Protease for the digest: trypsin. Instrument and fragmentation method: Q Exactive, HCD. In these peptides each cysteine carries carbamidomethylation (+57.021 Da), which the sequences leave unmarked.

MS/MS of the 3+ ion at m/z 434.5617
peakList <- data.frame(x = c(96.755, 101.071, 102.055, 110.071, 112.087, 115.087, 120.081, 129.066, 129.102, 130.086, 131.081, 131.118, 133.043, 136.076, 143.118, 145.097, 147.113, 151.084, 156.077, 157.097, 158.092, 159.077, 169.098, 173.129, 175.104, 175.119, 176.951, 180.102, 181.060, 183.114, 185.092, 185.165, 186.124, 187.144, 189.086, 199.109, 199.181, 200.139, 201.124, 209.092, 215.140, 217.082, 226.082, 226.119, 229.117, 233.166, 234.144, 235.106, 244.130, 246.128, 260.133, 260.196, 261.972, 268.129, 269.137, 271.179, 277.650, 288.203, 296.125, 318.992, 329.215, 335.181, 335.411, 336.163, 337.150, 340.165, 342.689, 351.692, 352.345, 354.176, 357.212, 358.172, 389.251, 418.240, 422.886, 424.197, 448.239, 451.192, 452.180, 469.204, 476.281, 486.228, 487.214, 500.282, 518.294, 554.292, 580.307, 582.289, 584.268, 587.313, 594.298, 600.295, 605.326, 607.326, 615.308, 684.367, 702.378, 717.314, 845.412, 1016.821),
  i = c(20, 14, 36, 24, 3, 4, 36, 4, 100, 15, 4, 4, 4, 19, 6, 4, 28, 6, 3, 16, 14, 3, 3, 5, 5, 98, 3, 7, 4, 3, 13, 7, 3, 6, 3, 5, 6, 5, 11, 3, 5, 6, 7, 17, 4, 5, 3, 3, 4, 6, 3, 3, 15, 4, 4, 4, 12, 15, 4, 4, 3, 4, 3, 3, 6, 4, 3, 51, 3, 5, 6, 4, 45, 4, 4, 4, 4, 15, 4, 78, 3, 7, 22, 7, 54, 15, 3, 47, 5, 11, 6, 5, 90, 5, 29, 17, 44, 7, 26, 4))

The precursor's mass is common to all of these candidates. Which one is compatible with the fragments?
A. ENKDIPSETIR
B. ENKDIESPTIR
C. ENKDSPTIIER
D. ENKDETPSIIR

The peptide is ENKDIPSETIR (A). Matching b and y ions: 9 for A, 7 for B, 2 for C and 5 for D.

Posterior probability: 99%
Explained peaks: a1 = 102.055 | R-NH3 immonium = 112.087 | PS-CO internal = 157.097 | y1-NH3 = 158.092 | y1 = 175.119 | PS internal = 185.092 | y3-H2O^2 = 186.124 | TI-CO internal = 187.144 | SE-CO internal = 189.086 | DI-CO internal = 201.124 | TI internal = 215.140 | SE internal = 217.082 | b2-H2O = 226.082 | DI internal = 229.117 | b4-H2O^2 = 235.106 | KD internal = 244.130 | y2-NH3 = 271.179 | y2 = 288.203 | y6-H2O^2 = 342.689 | y6^2 = 351.692 | b3-H2O = 354.176 | KDI internal = 357.212 | NKD internal = 358.172 | y3 = 389.251 | b4-H2O = 469.204 | b4 = 487.214 | y4-H2O = 500.282 | y4 = 518.294 | b5-H2O = 582.289 | y5-H2O = 587.313 | b5 = 600.295 | y5 = 605.326 | y6-H2O = 684.367 | y6 = 702.378